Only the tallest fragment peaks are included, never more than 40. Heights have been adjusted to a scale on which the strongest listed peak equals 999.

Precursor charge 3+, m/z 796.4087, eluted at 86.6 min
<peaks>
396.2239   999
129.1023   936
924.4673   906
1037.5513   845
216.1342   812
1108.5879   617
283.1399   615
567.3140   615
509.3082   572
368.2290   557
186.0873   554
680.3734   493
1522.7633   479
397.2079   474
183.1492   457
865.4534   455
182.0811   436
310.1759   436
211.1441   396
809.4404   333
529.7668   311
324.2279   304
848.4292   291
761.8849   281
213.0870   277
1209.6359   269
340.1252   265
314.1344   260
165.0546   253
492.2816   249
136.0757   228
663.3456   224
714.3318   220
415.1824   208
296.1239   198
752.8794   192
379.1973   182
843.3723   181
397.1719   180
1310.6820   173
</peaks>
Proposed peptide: ANPIIGNGGAPDTTALDELGLSKY, very high
Mods: none; Formula: C104H167N27O37; Precursor error: +1.1 ppm; Matched intensity: 86%; Backbone bonds with an ion: 16 of 23; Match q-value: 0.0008; Measured neutral mass: 2386.204 Da; Residues whose order the peaks leave open: A1-N2, G6-N7, G8-A10, P11-D12, E18-L19, G20-L21
Peak assignments: 396.22 is b4, 924.47 is y8, 1037.55 is y9, 216.13 is int(SK), 1108.59 is y10, 283.14 is b3, 567.31 is y5, 509.31 is b5, 368.23 is a4, 186.09 is b2, 680.37 is b7, 1522.76 is y14, 397.21 is y3, 183.15 is int(PI-CO), 865.45 is b10, 182.08 is y1, 310.18 is y2, 211.14 is int(PI), 809.44 is y7, 324.23 is int(PII), 848.43 is b10-NH3, 761.88 is y14++, 213.09 is int(PD), 1209.64 is y11, 314.13 is int(PDT), 492.28 is b5-NH3, 136.08 is imm(Y), 663.35 is b7-NH3, 415.18 is int(PDTT), 296.12 is int(PDT-H2O), 752.88 is y14-H2O++, 379.20 is b4-NH3, 1310.68 is y12

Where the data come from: Sample from Homo sapiens. Sample details: extract: HLA-I bound peptides (immunoprecipitation). No digest: the peptides were measured without adding a protease. Fragmentation by HCD; spectra measured on Orbitrap Fusion Lumos.